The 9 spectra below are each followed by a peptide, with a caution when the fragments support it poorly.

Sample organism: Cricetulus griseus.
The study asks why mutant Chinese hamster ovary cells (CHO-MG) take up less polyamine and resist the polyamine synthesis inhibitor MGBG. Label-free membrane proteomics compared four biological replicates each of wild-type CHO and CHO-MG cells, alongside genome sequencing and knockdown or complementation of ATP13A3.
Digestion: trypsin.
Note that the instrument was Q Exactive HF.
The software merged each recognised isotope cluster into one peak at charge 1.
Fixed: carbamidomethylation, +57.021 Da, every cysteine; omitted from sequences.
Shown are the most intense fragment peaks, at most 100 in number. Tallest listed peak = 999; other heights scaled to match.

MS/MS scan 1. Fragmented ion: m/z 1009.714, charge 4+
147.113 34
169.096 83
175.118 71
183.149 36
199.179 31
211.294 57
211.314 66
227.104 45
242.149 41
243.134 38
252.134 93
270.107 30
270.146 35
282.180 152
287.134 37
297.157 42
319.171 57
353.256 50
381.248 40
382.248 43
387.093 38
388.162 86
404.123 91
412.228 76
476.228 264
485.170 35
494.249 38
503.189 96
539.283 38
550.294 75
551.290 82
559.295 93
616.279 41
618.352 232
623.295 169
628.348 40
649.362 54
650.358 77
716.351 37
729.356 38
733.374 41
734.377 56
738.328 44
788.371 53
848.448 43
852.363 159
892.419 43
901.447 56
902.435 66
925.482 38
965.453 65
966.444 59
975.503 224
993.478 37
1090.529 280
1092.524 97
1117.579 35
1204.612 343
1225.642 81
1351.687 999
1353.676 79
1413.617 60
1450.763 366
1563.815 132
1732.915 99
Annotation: {"y(1)": 175.118, "y(4)": 476.228, "y(5)": 623.295, "y(6)": 738.328, "y(7)": 852.363, "y(8)": 965.453, "y(13)": 1413.617, "b(4)": 404.123, "b(5)": 503.189, "b(6)": 616.279, "b(7)": 729.356, "b(8)": 892.419, "b(9)": 993.478, "y(4)-CH4SO": 412.228, "y(5)-CH4SO": 559.295, "y(7)-CH4SO": 788.371, "y(8)-CH4SO": 901.447, "y(8) 13C": 966.444}
Interpretation: DCAGVILYTAECATQVALDGIQCLGGNGYINDFPM(+15.99)GR - 0.90
Intensity explained: 24%
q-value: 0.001
Protein match: Isovaleryl-CoA dehydrogenase, mitochondrial (Ivd, A0A9J7G720)
Organism: Cricetulus griseus
Neutral mass: 4034.827 Da

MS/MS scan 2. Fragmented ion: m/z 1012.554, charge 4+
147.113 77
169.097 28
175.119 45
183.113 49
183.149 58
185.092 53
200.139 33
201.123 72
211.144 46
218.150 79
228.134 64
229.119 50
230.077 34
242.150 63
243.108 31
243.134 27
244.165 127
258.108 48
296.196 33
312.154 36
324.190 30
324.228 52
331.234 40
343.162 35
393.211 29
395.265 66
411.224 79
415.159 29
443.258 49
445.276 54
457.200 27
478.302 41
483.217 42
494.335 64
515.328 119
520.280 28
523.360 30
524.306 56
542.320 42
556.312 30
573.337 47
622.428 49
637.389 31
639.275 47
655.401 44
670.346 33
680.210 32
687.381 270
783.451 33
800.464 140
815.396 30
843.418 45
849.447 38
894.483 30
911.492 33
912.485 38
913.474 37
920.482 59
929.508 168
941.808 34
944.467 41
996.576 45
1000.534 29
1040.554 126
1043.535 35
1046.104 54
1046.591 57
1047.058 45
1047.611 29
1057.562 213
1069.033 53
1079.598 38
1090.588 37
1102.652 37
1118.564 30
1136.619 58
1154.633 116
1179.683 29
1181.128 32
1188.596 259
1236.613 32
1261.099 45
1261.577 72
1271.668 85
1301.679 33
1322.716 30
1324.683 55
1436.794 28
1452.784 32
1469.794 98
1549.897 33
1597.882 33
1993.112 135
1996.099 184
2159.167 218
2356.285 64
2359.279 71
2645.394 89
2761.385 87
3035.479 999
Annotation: {"y(1)": 147.113, "y(2)": 218.150, "y(3)": 331.234, "y(4)": 445.276, "y(5)": 573.337, "y(6)": 687.381, "y(7)": 800.464, "y(8)": 929.508, "y(9)": 1057.562, "y(10)": 1188.596, "y(11)": 1301.679, "b(2)": 229.119, "b(5)": 542.320, "b(6)": 655.401, "b(7)": 783.451, "b(8)": 912.485, "b(10)": 1154.633, "b(12)": 1322.716, "b(13)": 1469.794, "b(14)": 1597.882, "b(18)^2+": 996.576, "b(19)^2+": 1046.104, "b(20)^2+": 1102.652, "y(2)-H2O": 200.139, "y(5)-NH3": 556.312, "y(6)-NH3": 670.346, "y(8)-H2O": 911.492, "y(9)-NH3": 1040.554, "y(9)-H2O^2+": 520.280, "b(3)-H2O": 324.190, "b(4)-H2O": 411.224, "b(5)-H2O": 524.306, "b(6)-H2O": 637.389, "b(8)-H2O": 894.483, "b(10)-H2O": 1136.619, "b(13)-NH3": 1452.784, "a(2)": 201.123, "internal-GGD": 230.077, "internal-PIL": 324.228, "internal-DNL": 343.162, "internal-PILA": 395.265, "internal-PILAV": 494.335, "b(8) 13C": 913.474, "b(19)^2+ 13C": 1046.591}
Interpretation: EVLSLLQEKNPAFKPILAVIQAGGDNLMQEINQNLAK - 0.99
Intensity explained: 43%
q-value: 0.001
Protein match: Monofunctional C1-tetrahydrofolate synthase, mitochondrial (Mthfd1l, G3GU10)
Organism: Cricetulus griseus
Neutral mass: 4046.187 Da

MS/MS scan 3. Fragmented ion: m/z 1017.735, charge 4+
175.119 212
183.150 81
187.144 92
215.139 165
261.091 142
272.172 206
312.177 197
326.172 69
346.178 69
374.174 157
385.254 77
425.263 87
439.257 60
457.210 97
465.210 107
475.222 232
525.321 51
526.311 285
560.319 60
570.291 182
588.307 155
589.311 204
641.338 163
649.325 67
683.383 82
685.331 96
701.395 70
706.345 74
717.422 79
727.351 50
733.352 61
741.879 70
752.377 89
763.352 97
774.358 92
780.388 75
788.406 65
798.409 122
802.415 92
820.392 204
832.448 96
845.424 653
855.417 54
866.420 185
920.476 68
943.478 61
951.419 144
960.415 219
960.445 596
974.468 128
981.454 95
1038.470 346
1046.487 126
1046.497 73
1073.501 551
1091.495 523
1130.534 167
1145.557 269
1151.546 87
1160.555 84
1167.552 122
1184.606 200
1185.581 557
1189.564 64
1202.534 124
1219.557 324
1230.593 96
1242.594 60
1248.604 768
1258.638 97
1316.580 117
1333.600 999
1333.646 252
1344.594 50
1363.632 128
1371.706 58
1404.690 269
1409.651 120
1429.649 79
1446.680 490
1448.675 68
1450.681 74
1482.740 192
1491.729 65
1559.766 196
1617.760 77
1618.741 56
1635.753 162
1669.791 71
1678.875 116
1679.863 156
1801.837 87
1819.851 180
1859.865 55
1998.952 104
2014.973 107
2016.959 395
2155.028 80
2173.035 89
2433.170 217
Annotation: {"y(1)": 175.119, "y(2)": 272.172, "y(3)": 385.254, "y(5)": 589.311, "y(6)": 752.377, "y(7)": 866.420, "y(8)": 981.454, "y(9)": 1038.470, "y(10)": 1151.546, "y(11)": 1248.604, "y(12)": 1363.632, "y(13)": 1450.681, "b(7)": 774.358, "b(9)": 960.415, "b(10)": 1073.501, "b(12)": 1333.646, "b(13)": 1404.690, "b(14)": 1491.729, "b(16)": 1635.753, "b(20)": 2014.973, "b(22)": 2173.035, "b(23)^2+": 1160.555, "b(24)": 2433.170, "y(5)-CH4SO": 525.321, "y(7)-CH4SO": 802.415, "y(9)-CH4SO": 974.468, "y(11)-CH4SO": 1184.606, "y(11)-H2O": 1230.593, "y(15)-NH3": 1618.741, "b(16)-H2O": 1617.760, "b(22)-H2O": 2155.028, "internal-DPL": 326.172}
Interpretation: VHHDDGLADLLFASSGPPNASAFIGQSDPLGDNYGM(+15.99)LPR - 0.99
Intensity explained: 33%
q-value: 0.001
Neutral mass: 4066.911 Da

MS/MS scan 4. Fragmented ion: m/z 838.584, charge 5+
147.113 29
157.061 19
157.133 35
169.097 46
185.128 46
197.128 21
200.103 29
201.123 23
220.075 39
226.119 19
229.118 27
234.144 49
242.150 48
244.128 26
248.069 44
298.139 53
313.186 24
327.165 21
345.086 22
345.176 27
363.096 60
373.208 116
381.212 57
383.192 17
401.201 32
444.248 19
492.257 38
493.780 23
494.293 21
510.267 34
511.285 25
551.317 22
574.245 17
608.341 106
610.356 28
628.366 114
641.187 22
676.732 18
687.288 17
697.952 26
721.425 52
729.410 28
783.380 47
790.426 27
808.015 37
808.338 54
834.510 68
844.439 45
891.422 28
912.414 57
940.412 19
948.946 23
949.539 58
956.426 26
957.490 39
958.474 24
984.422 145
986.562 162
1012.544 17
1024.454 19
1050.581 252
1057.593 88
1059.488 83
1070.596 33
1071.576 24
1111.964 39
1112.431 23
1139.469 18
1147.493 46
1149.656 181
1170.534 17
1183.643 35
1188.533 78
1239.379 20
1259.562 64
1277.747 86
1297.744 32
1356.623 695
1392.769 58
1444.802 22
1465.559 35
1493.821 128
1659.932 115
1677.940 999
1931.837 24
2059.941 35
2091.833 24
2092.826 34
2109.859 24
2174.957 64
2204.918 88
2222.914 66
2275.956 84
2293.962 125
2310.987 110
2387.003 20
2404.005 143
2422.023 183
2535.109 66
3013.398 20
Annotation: {"y(1)": 147.113, "y(3)": 373.208, "y(4)": 510.267, "y(6)": 783.380, "y(7)": 912.414, "y(8)": 1059.488, "y(9)": 1188.533, "y(10)": 1259.562, "y(11)": 1356.623, "b(2)": 248.069, "b(3)": 363.096, "b(5)": 641.187, "b(11)": 1239.379, "b(12)^2+": 676.732, "b(13)": 1465.559, "b(19)": 2109.859, "b(20)": 2222.914, "b(20)^2+": 1111.964, "b(21)": 2293.962, "b(21)^2+": 1147.493, "b(22)": 2422.023, "b(22)^3+": 808.015, "b(23)": 2535.109, "y(4)-H2O": 492.257, "y(6)-H2O^2+": 383.192, "y(9)-H2O": 1170.534, "b(3)-H2O": 345.086, "b(19)-H2O": 2091.833, "b(20)-H2O": 2204.918, "b(21)-H2O": 2275.956, "b(22)-H2O": 2404.005, "a(2)": 220.075, "internal-PAE": 298.139, "internal-LAQ": 313.186, "internal-PAEFE": 574.245, "b(22)^3+ 13C": 808.338, "b(19)-H2O 13C": 2092.826}
Interpretation: CSDYDSDGSHDLIGTFHTTLAQLQAVPAEFECIHPEK - 0.99
Intensity explained: 39%
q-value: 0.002
Protein match: Copine-1 (LOC100756430, A0A9J7H1G1)
Organism: Cricetulus griseus
Neutral mass: 4187.884 Da

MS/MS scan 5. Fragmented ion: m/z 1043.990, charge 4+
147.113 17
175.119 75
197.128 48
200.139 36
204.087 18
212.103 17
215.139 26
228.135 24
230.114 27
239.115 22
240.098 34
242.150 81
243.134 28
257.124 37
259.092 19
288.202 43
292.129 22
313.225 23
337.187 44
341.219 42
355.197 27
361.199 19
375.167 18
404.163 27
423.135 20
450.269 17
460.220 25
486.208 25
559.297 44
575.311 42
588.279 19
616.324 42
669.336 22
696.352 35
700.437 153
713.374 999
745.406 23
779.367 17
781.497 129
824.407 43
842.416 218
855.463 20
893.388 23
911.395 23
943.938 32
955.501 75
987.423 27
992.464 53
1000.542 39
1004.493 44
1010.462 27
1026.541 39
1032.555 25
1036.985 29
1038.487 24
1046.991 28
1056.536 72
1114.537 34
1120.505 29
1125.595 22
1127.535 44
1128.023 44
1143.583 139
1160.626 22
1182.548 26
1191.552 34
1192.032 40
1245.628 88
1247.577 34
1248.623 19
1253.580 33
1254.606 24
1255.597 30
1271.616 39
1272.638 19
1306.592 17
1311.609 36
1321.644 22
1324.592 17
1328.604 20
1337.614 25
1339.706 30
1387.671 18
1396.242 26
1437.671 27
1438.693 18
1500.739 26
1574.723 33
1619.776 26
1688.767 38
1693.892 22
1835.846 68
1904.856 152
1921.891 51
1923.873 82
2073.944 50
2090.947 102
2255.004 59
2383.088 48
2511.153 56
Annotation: {"y(1)": 175.119, "y(2)": 361.199, "y(4)": 559.297, "y(5)": 616.324, "y(6)": 713.374, "y(7)": 842.416, "y(8)": 955.501, "y(9)": 1056.536, "y(10)": 1143.583, "y(11)": 1271.616, "y(13)": 1500.739, "b(8)": 911.395, "b(9)": 1010.462, "b(12)": 1324.592, "b(13)": 1437.671, "b(14)": 1574.723, "b(15)": 1688.767, "b(16)": 1835.846, "b(19)": 2090.947, "b(20)^2+": 1127.535, "b(21)^2+": 1191.552, "b(22)^2+": 1255.597, "y(6)-NH3": 696.352, "y(7)-H2O": 824.407, "y(10)-H2O": 1125.595, "y(11)-NH3": 1254.606, "b(8)-H2O": 893.388, "b(9)-H2O": 992.464, "b(10)-H2O": 1120.505, "b(12)-H2O": 1306.592, "b(14)-NH3^2+": 779.367, "b(17)-H2O": 1904.856, "b(19)-NH3": 2073.944, "b(19)-H2O^2+": 1036.985, "b(21)-H2O^2+": 1182.548, "b(23)-NH3^2+": 1328.604, "internal-TL-H2O": 197.128, "internal-VQ-CO": 200.139, "internal-TQ-H2O": 212.103, "internal-TL": 215.139, "internal-VQ": 228.135, "internal-TQ": 230.114, "internal-LE": 243.134, "internal-QQ": 257.124, "internal-YQ": 292.129, "internal-IVQ": 341.219, "internal-PAYQ": 460.220, "internal-HNFS": 486.208, "internal-PAYQQ": 588.279, "b(20)^2+ 13C": 1128.023, "y(11) 13C": 1272.638, "b(13) 13C": 1438.693}
Interpretation: ETMSPHDIVQDAIHNFSPAYQQYTQQSTLEPGPTWR - 0.99
Intensity explained: 64%
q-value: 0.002
Protein match: Transmembrane protein 184B (Tmem184b, G3IDX1)
Organism: Cricetulus griseus
Neutral mass: 4171.931 Da

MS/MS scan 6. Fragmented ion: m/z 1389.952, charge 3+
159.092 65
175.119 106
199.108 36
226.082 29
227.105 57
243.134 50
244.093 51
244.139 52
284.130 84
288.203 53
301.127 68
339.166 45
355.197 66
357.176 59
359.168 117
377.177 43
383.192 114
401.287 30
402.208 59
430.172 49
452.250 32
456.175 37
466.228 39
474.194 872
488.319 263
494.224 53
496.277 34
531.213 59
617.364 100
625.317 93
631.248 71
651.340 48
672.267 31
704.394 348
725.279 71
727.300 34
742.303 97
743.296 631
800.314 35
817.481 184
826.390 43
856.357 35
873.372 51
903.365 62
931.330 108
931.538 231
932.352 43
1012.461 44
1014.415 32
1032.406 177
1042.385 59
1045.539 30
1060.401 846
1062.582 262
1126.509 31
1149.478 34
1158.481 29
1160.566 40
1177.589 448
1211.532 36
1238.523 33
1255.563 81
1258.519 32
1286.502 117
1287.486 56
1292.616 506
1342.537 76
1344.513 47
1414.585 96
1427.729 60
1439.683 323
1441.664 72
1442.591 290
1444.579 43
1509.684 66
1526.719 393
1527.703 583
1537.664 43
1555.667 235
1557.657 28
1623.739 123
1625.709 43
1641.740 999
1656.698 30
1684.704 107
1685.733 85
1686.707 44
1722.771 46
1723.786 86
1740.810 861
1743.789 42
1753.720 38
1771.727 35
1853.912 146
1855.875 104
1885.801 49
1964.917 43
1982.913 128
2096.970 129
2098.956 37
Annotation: nothing assigned
Interpretation: unknown
Neutral mass: 4166.834 Da

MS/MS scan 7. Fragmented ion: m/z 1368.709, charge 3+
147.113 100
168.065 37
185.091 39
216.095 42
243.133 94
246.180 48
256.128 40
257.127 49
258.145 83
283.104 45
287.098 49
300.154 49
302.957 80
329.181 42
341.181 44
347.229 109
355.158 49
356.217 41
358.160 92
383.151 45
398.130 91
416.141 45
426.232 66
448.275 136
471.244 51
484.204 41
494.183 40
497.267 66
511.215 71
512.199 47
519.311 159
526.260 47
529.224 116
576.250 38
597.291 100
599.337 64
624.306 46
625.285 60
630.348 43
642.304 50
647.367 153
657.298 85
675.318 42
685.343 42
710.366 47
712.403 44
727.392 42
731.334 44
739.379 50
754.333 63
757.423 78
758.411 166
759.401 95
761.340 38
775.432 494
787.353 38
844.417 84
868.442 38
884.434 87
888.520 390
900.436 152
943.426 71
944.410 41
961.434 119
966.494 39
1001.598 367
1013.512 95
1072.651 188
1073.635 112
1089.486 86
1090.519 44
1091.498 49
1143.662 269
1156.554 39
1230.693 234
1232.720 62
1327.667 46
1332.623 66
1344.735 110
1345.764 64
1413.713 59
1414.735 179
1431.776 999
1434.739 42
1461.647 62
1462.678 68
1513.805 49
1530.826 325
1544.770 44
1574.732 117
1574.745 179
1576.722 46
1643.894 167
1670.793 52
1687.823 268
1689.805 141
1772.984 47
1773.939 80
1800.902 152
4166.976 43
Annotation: nothing assigned
Interpretation: unknown
Neutral mass: 4103.105 Da

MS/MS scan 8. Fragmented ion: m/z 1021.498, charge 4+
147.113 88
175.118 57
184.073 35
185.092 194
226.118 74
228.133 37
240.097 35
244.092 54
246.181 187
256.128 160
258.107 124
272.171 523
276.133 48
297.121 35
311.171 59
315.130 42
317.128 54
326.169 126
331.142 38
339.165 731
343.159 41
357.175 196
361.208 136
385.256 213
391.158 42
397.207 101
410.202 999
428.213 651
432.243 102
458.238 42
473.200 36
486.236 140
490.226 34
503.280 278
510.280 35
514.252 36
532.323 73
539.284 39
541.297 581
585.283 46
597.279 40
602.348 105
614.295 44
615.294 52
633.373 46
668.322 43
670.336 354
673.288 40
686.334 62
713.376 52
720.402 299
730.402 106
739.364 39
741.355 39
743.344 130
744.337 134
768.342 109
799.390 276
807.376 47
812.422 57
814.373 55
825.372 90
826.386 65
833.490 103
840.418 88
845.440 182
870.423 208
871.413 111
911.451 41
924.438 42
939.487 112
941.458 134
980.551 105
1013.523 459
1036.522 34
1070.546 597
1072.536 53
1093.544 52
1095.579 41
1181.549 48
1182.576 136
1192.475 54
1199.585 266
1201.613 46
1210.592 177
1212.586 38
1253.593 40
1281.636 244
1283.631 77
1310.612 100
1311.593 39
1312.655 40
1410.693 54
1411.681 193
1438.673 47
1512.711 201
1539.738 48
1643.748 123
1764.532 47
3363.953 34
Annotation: {"y(1)": 147.113, "y(2)": 246.181, "y(3)": 361.208, "y(4)": 432.243, "y(5)": 503.280, "y(6)": 602.348, "y(7)": 730.402, "y(8)": 845.440, "y(10)": 1013.523, "y(11)": 1070.546, "y(12)": 1199.585, "y(15)": 1512.711, "y(16)": 1643.748, "b(2)": 185.092, "b(3)": 256.128, "b(4)": 357.175, "b(5)": 428.213, "b(6)": 541.297, "b(7)": 670.336, "b(8)": 799.390, "b(9)": 870.423, "b(10)": 941.458, "y(7)-NH3": 713.376, "y(12)-NH3": 1182.576, "y(13)-NH3": 1310.612, "y(14)-NH3": 1438.673, "b(4)-H2O": 339.165, "b(5)-H2O": 410.202, "a(3)": 228.133, "internal-GPA": 226.118, "internal-QE-H2O": 240.097, "internal-QD": 244.092, "internal-QE": 258.107, "internal-QEG-H2O": 297.121, "internal-AAAP": 311.171, "internal-QEG": 315.130, "internal-MGQ": 317.128, "internal-PLD": 326.169, "internal-LCG": 331.142, "internal-VQD": 343.159, "internal-QDF": 391.158, "internal-APLD": 397.207, "internal-VQDF": 490.226, "b(9) 13C": 871.413}
Interpretation: (+42.01)-AAATALEEAAAPLDALCGLVQDFVMGQQEGPADQVAADVK - 0.99
Intensity explained: 65%
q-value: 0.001
Protein match: MMS19 nucleotide excision repair protein (Mms19, A0A8C2MUL4)
Organism: Cricetulus griseus
Neutral mass: 4081.963 Da

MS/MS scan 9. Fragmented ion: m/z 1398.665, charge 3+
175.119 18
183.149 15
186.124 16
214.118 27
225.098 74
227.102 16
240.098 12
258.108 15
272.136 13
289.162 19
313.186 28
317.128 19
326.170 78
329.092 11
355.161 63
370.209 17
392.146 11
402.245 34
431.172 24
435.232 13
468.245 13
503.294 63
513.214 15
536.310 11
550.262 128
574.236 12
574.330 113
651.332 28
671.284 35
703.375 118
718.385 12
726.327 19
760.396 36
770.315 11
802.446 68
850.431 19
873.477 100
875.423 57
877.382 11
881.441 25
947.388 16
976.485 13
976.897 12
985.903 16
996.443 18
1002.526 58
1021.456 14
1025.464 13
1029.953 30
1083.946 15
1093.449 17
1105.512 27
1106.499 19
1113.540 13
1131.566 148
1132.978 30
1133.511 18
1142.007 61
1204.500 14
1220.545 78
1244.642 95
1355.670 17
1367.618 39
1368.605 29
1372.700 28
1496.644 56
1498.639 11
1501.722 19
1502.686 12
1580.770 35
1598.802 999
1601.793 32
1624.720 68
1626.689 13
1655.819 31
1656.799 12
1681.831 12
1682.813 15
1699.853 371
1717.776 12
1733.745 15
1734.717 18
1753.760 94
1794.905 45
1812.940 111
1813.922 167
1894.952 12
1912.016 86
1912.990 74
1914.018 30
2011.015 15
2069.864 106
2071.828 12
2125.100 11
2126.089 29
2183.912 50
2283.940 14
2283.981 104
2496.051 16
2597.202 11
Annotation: {"y(1)": 175.119, "y(2)": 289.162, "y(3)": 402.245, "y(4)": 503.294, "y(5)": 574.330, "y(6)": 703.375, "y(7)": 802.446, "y(8)": 873.477, "y(9)": 1002.526, "y(10)": 1131.566, "y(11)": 1244.642, "y(12)": 1372.700, "y(13)": 1501.722, "y(14)": 1598.802, "y(15)": 1699.853, "y(15)^2+": 850.431, "y(16)": 1812.940, "y(17)": 1912.016, "y(19)": 2125.100, "y(30)^2+": 1717.776, "b(2)": 225.098, "b(4)": 435.232, "b(5)": 550.262, "b(7)": 760.396, "b(8)": 875.423, "b(9)": 976.485, "b(10)": 1105.512, "b(11)": 1220.545, "b(12)": 1367.618, "b(13)": 1496.644, "b(14)": 1624.720, "b(15)": 1753.760, "b(15)^2+": 877.382, "b(17)^2+": 985.903, "b(18)": 2069.864, "b(19)": 2183.912, "b(20)^2+": 1142.007, "y(2)-NH3": 272.136, "y(10)-H2O": 1113.540, "y(12)-NH3": 1355.670, "y(14)-H2O": 1580.770, "y(15)-H2O": 1681.831, "y(15)-NH3": 1682.813, "y(16)-H2O": 1794.905, "y(17)-NH3": 1894.952, "b(17)-H2O^2+": 976.897, "b(19)-NH3^2+": 1083.946, "b(20)-H2O^2+": 1132.978, "b(20)-NH3^2+": 1133.511, "internal-VN-CO": 186.124, "internal-VN": 214.118, "internal-PE": 227.102, "internal-EQ-H2O": 240.098, "internal-EQ": 258.108, "internal-VNV": 313.186, "internal-CGV": 317.128, "internal-PLD": 326.170, "internal-PEQ": 355.161, "internal-GVNV": 370.209, "internal-EDF": 392.146, "internal-CGVN": 431.172, "internal-PEQI": 468.245, "internal-PLDPI": 536.310, "internal-PLDPID": 651.332, "internal-PIDTED": 671.284, "internal-PEQIEE": 726.327, "b(10) 13C": 1106.499, "b(12) 13C": 1368.605, "y(16) 13C": 1813.922, "y(17) 13C": 1912.990, "y(17) 13C2": 1914.018}
Interpretation: SHPLDPIDTEDFEQECGVNVVLTPEQIEEAVEATINR - 0.99
Intensity explained: 89%
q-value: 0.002
Neutral mass: 4192.973 Da